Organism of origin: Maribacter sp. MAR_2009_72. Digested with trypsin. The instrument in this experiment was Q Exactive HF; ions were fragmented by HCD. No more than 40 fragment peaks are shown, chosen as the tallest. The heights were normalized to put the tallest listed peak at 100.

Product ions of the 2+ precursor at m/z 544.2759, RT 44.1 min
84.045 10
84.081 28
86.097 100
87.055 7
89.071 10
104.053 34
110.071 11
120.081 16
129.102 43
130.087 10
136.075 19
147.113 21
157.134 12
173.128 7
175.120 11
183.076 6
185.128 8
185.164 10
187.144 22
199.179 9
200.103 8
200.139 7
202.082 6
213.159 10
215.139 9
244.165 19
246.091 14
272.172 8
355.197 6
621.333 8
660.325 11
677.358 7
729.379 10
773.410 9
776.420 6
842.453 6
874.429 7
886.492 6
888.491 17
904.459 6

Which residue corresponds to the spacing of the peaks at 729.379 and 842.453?
The observed gap, 113.074, agrees with the residue mass of leucine or isoleucine (L/I), 113.084.

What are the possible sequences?
1. MNIDQLEPK - secure, 99%

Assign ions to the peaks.
mz,ion
147.11,y1
244.17,y2
729.38,y6
842.45,y7
246.09,b2
129.10,y1-H2O
130.09,y1-NH3
355.20,y3-H2O
84.05,imm E-H2O
84.08,imm K-NH3
86.10,imm L/I
87.06,imm N
104.05,imm M

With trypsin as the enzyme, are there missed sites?
Missed sites: 0.

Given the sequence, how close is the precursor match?
Using the theoretical m/z of 544.2762, one obtains an error of -0.6 ppm.

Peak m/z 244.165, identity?
It is y2 at m/z 244.165: the last 2 residues (PK), charge 1+.

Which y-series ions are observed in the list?
y1, y2, y6 and y7.